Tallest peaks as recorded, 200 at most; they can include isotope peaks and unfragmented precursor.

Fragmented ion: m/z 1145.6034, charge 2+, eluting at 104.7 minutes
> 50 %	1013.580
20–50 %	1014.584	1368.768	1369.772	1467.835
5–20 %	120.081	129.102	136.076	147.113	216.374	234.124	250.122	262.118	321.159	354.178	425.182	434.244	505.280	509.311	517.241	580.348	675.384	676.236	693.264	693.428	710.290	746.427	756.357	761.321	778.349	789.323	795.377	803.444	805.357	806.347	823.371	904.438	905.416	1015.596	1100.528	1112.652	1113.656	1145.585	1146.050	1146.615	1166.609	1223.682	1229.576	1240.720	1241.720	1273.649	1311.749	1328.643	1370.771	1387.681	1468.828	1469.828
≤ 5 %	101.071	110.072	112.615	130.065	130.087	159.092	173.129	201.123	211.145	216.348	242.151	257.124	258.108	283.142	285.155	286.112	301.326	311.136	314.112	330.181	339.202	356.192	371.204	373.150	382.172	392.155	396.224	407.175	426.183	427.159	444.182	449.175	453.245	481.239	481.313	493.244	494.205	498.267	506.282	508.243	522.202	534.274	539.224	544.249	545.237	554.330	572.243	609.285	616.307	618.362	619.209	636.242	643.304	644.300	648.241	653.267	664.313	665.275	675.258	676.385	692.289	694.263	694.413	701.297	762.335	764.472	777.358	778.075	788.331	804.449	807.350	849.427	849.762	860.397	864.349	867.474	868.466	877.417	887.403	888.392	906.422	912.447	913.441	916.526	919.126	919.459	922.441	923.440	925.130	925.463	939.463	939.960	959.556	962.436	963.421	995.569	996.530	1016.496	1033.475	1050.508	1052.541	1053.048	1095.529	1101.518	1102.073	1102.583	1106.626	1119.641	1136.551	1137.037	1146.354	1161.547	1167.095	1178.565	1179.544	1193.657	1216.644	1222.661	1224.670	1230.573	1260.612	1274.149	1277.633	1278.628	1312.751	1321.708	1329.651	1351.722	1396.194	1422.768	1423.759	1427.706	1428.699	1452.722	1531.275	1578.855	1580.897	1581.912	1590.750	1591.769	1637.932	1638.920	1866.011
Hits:
  NFYGGNGIVGAQVPLGAGIALACK (0.99)
Mods: none | Mass error: -0.8 ppm | Bonds covered: 21 of 23 | From protein: Pyruvate dehydrogenase E1 component subunit alpha, somatic form, mitochondrial (Pdha1, P35486) | Precursor neutral mass: 2289.192 Da | Order taken from the database: N1-F2
Peaks accounted for: 1013.580 y11 | 1014.584 y11 isotope | 1368.768 y15 | 1467.835 y16 | 1369.772 y15 isotope | 505.280 y5 | 1112.652 y12 | 1468.828 y16 isotope | 693.264 b7-NH3 | 675.384 y7 | 803.444 y9 | 234.124 a2 | 425.182 b3 | 262.118 b2 | 136.076 imm Y | 806.347 b8-NH3 | 321.159 y3 | 1113.656 y12 isotope | 1240.720 y13 | 434.244 y4 | 710.290 b7 | 1311.749 y14 | 120.081 imm F | 905.416 b9-NH3 | 823.371 b8 | 250.122 y2 | 509.311 internal PLGAGI | 1015.596 y11 2nd isotope | 129.102 y1-H2O | 147.113 y1 | 805.357 b8-H2O | 746.427 y8 | 795.377 a8 | 1223.682 y13-NH3 | 904.438 b9-H2O | 1370.771 y15 2nd isotope | 1469.828 y16 2nd isotope | 1241.720 y13 isotope | 922.441 b9 | 1312.751 y14 isotope | 804.449 y9 isotope | 356.192 internal VGAQ | 392.155 internal YGGN | 676.385 y7 isotope | 694.263 b7-NH3 isotope | 286.112 internal GGNG | 130.087 y1-NH3 | 1277.633 b13 | 618.362 y6 | 807.350 b8-NH3 isotope | 1637.932 y18 | 506.282 y5 isotope | 1033.475 b11-NH3 | 396.224 internal AQVP | 906.422 b9-NH3 isotope | 916.526 y10 | 1866.011 y21 | 1260.612 b13-NH3 | 285.155 internal NGI | 339.202 internal PLGA | 257.124 internal GAQ | 636.242 b6-NH3 | 539.224 b5 | 407.175 b3-H2O | 1278.628 b13 isotope | 522.202 b5-NH3 | 653.267 b6 | 962.436 b10-NH3 | 242.151 internal LGA | 101.071 imm Q | 1178.565 b12 | 283.142 internal FY-CO | 923.440 b9 isotope | 311.136 internal FY | 1050.508 b11 | 426.183 b3 isotope | 211.145 internal PL
Likely interfering peptide: WGEAGAEYVVESTGVFTTMEK, charge 2, m/z 1146.03; its peaks: 373.150 b3 | 508.243 y4 | 572.243 b6 | 756.357 y6 | 864.349 b8 | 912.447 y8 | 963.421 b9 | 1100.528 y10 | 1229.576 y11 | 1328.643 y12 | 1427.706 y13

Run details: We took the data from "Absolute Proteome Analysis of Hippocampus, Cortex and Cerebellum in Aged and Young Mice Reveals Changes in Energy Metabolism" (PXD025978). The specimen is from Mus musculus. Protein digestion was performed with trypsin. Precursors were fragmented using HCD; instrument: Q Exactive HF.